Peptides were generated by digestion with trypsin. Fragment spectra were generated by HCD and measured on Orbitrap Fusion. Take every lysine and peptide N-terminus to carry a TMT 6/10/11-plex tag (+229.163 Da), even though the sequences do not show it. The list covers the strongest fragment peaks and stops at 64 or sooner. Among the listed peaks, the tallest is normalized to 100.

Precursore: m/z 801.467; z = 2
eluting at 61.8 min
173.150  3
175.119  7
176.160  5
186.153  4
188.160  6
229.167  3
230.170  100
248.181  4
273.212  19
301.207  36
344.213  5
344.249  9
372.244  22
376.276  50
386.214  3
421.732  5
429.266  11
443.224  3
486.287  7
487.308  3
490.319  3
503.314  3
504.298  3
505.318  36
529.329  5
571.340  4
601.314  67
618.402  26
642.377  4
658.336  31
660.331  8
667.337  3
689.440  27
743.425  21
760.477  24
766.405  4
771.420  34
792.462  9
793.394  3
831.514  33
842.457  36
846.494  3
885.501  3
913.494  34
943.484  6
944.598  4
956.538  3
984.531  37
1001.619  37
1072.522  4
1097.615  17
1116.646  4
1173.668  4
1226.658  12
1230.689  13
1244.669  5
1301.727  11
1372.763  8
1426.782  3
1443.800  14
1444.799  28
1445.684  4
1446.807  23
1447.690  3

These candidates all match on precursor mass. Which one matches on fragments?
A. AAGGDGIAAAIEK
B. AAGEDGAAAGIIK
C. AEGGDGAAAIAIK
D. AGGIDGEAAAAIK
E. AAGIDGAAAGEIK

A (AAGGDGIAAAIEK). Matched ions (b and y): 24 for A, 9 for B, 4 for C, 4 for D and 10 for E.

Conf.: 99%
Matched peaks:
230.170: tag ion
601.314: b5
376.276: y1
1001.619: y8
984.531: b10
842.457: b8
505.318: y2
301.207: b1
771.420: b7
913.494: b9
831.514: y6
658.336: b6
689.440: y4
618.402: y3
760.477: y5
372.244: b2
743.425: a7
273.212: a1
1097.615: b11
1230.689: y11
1226.658: b12
1301.727: y12
429.266: b3
344.249: a2
792.462: precursor-H2O(2+)
486.287: b4
1173.668: y10
1116.646: y9
944.598: y7
885.501: a9
487.308: y2-H2O
956.538: a10